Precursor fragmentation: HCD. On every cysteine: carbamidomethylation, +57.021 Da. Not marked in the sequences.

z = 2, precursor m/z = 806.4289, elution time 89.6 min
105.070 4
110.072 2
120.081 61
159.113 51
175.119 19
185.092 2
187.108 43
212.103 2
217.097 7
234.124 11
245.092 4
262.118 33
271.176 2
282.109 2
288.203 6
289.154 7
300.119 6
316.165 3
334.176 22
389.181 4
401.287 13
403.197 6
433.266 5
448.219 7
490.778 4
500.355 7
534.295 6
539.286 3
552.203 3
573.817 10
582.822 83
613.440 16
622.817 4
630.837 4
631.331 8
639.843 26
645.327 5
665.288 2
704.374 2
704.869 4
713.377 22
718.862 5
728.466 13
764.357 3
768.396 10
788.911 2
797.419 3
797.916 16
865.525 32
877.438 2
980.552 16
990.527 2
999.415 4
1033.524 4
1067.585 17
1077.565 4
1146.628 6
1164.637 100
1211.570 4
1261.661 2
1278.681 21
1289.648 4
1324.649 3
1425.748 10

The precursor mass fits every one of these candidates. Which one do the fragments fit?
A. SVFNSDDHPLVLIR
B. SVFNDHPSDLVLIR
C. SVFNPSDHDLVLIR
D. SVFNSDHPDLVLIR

Result: C, SVFNPSDHDLVLIR. The matched b and y ions number 17 for A, 18 for B, 24 for C and 18 for D.

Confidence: confident, 99%
Marked peaks: Imm-H at 110.07, Imm-F at 120.08, a2 at 159.11, y1 at 175.12, int(PS) at 185.09, b2 at 187.11, int(NP) at 212.10, int(FN-28) at 234.12, int(FN) at 262.12, y2-17 at 271.18, int(PSD-18) at 282.11, y2 at 288.20, int(PSD) at 300.12, b3-18 at 316.17, b3 at 334.18, y3 at 401.29, y7^2 at 433.27, b4 at 448.22, y8^2 at 490.78, y4 at 500.36, y9^2 at 534.30, int(PSDHD) at 552.20, y10-18^2 at 573.82, y10^2 at 582.82, y5 at 613.44, y11-18^2 at 630.84, y11-17^2 at 631.33, y11^2 at 639.84, int(PSDHDL) at 665.29, y12-18^2 at 704.37, y12-17^2 at 704.87, y12^2 at 713.38, y6 at 728.47, precursor-18^2 at 797.42, precursor-17^2 at 797.92, y7 at 865.53, y8 at 980.55, b9 at 999.42, y9 at 1067.59, y10-18 at 1146.63, y10 at 1164.64, b11 at 1211.57, y11-17 at 1261.66, y11 at 1278.68, b12 at 1324.65, y12 at 1425.75